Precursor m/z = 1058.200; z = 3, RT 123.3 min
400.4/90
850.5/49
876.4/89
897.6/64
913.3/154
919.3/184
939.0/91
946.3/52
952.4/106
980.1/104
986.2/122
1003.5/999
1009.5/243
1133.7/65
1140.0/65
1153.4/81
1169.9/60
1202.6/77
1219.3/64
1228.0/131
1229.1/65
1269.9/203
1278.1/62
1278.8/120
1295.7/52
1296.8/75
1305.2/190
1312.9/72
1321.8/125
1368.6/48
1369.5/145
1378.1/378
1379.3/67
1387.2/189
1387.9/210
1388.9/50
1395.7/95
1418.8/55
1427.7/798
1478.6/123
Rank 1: SAQIPDASVVQTVVTDADNGAASVKDTIVTAE [tentative, 60%]
Measured neutral mass: 3171.578 Da
Labelled peaks: 876.4 [y8]; 1133.7 [y11]; 939.0 [y19^2]; 1202.6 [y24^2]; 1387.2 [y28^2]; 400.4 [b4]; 1296.8 [b13]; 1395.7 [b14]; 1378.1 [b28^2]; 1278.8 [b13-H2O]; 1140.0 [b24-H2O^2]

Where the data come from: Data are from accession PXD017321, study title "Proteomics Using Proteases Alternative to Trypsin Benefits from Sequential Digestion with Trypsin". The biological source of the sample is Schizosaccharomyces pombe OY26. Instrument: LTQ Orbitrap Elite; fragmentation: CID. The fragment scans are low resolution (about ±0.5 m/z).